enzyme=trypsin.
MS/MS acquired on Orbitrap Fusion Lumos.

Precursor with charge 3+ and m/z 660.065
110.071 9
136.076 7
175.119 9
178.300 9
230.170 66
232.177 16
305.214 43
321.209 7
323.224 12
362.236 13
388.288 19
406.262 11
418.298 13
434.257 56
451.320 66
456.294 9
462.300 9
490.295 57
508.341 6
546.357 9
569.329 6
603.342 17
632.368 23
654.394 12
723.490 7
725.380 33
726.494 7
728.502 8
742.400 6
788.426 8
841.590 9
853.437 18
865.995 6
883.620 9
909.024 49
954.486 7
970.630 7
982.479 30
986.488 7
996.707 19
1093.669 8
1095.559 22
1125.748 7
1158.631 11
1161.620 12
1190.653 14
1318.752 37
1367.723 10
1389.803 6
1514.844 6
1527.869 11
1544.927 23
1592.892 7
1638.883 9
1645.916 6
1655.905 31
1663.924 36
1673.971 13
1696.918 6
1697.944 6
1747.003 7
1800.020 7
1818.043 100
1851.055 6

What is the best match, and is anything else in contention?
(+304.21)-EYQQELK(+304.21)K(+304.21)
Certainty: 0.99

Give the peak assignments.
Imm-Y at 136.076 | whole tag at 305.214 | a1 at 406.262 | b1 at 434.257 | y1 at 451.320 | a2 at 569.329 | prec-NH3^3 at 654.394 | b3 at 725.380 | b4 at 853.437 | y2 at 883.620 | a5 at 954.486 | b5 at 982.479 | y3 at 996.707 | b6 at 1095.559 | y4 at 1125.748 | b7 at 1527.869 | y7 at 1544.927

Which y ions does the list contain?
y1, y2, y3, y4 and y7.

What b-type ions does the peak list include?
b1, b3, b4, b5, b6 and b7.

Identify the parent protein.
Dedicator of cytokinesis protein 8 (Dock8, Q8C147), residues 2042 to 2049.

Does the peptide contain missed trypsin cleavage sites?
Uncut after K7; total 1.